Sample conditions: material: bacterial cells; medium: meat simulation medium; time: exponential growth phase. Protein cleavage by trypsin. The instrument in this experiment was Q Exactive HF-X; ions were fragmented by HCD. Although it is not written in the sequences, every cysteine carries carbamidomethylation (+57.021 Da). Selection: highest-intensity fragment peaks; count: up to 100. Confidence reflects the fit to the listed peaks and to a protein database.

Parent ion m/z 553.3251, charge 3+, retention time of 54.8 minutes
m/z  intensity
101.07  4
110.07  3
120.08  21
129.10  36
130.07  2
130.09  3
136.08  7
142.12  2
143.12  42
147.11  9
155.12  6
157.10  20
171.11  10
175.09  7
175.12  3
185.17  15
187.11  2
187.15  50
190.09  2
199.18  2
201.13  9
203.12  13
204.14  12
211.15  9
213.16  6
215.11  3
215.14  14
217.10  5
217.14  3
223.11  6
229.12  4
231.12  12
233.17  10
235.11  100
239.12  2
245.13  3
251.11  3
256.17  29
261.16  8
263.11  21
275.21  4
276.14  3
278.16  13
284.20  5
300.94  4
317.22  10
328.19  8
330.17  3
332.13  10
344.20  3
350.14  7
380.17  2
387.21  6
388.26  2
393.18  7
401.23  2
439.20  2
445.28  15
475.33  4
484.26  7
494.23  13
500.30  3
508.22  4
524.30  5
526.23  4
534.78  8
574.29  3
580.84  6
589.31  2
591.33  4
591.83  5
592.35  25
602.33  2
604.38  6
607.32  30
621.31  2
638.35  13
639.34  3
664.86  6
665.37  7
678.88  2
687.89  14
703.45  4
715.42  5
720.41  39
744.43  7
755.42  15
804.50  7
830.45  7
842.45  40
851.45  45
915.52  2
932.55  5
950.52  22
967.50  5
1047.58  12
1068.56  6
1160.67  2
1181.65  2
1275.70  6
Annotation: y_1 +K = 147.11, y_2 +K = 275.21, y_4 +SI = 475.33, y_5 +E = 604.38, y_6 +V = 703.45, y_7 +T = 804.50, y_8 +Q = 932.55, y_9 +D = 1047.58, y_9^2 = 524.30, y_10 +I = 1160.67, y_10^2 = 580.84, y_11 +D = 1275.70, y_11^2 = 638.35, y_12^2 +V = 687.89, y_13^2 +I = 744.43, b_2 +GI = 171.11, b_3 +I = 284.20, y_1-H2O = 129.10, y_1-NH3 = 130.09, y_8-NH3 = 915.52, y_12-H2O^2 = 678.88, a_2 = 143.12, immonium Q = 101.07
ID: GIIVDIDQTVESIKK - high, 99%
Modified residues: none
Precursor mass error: +14.3 ppm
Matched intensity: 20%
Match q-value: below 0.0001
Protein's organism: Carnobacterium divergens
Precursor neutral mass: 1656.953 Da
Order taken from the database: G1-I2, S12-I13
Apparently also in the isolation window: GVVMILTDMK/2 at m/z 553.81, with b_2 = 157.10, b_3 = 256.17, y_2 = 278.16, b_4 = 387.21, y_3 = 393.18, y_4 = 494.23, b_5 = 500.30, y_5 = 607.32, y_6 = 720.41, y_7 = 851.45, y_8 = 950.52